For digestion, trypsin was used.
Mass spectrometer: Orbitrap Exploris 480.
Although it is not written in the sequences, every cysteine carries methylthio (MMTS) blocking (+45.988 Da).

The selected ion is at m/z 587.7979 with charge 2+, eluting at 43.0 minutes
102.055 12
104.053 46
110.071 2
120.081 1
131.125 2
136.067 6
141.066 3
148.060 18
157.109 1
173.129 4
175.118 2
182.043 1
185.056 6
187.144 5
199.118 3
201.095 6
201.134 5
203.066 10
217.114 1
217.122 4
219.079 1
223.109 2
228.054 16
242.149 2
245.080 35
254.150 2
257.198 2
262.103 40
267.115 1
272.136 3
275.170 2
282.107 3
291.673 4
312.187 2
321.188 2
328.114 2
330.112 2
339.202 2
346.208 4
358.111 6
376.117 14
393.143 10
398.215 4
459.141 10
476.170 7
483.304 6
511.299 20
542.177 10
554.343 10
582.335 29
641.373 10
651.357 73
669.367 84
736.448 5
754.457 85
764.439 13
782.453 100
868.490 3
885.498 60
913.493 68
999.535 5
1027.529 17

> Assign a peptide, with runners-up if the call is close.
RSPGLASIMNE, probability 99%

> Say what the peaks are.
{"782.453": "b8", "754.457": "a8", "669.367": "b7", "651.357": "b7-H2O", "913.493": "b9", "885.498": "a9", "104.053": "imm. M", "262.103": "y2", "582.335": "b6", "511.299": "b5", "148.060": "y1", "1027.529": "b10", "376.117": "y3-NH3", "764.439": "b8-H2O", "102.055": "imm. E", "641.373": "a7", "393.143": "y3", "554.343": "a6", "483.304": "a5", "999.535": "a10", "291.673": "b6++", "398.215": "b4", "242.149": "internal-GLA", "339.202": "internal-PGLA"}